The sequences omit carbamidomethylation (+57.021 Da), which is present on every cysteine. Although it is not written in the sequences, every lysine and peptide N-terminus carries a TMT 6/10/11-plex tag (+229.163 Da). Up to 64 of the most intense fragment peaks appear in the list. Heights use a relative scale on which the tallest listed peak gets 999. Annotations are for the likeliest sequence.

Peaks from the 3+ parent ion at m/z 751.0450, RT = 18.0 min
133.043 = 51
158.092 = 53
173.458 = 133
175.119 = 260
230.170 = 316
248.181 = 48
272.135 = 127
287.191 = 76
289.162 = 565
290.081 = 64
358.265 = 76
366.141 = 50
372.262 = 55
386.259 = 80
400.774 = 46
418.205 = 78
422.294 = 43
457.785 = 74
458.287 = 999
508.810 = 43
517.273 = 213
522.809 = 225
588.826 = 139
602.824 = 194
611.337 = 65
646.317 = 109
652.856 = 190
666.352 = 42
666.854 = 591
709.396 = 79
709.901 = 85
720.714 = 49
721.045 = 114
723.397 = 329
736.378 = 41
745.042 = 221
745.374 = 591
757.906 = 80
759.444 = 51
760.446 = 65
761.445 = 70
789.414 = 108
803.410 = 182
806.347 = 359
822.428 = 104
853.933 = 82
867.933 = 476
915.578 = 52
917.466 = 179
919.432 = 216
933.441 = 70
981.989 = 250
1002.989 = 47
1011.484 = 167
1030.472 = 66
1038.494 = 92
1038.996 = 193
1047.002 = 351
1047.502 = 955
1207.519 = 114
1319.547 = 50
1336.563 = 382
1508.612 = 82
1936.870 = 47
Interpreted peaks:
imm. C(cam)	133.043
y1-NH3	158.092
y1	175.119
tag ion	230.170
y2-NH3	272.135
b1	287.191
y2	289.162
EC internal	290.081
a2	358.265
b3++	372.262
b2	386.259
b4++	400.774
y3	418.205
b5++	458.287
y4	517.273
b6++	522.809
b7++	602.824
y5	646.317
b8++	666.854
b9++	723.397
precursor-H2O+++	745.042
precursor-NH3+++	745.374
b10++	803.410
y6	806.347
b11++	867.933
b12++	917.466
y7	919.432
y13++	933.441
b13++	981.989
y8-NH3	1030.472
y9	1207.519
y10-NH3	1319.547
y10	1336.563
y12	1508.612
ID: GVKGDECQLCEVENR, 0.99
Modifications: only the fixed ones
Formula: C86[13C]8H157N25[15N]2O32S2
Theoretical neutral mass: 2250.1138 Da
Bond coverage: 14 of 14
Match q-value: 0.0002
Order taken from the database: none

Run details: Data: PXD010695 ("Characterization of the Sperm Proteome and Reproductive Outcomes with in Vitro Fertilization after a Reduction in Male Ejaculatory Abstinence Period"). The sample originates from Homo sapiens. Recorded for this sample: material: sperm from semen; clinical group: normal. Peptides were generated by digestion with trypsin. Spectra were recorded on Orbitrap Fusion using HCD fragmentation.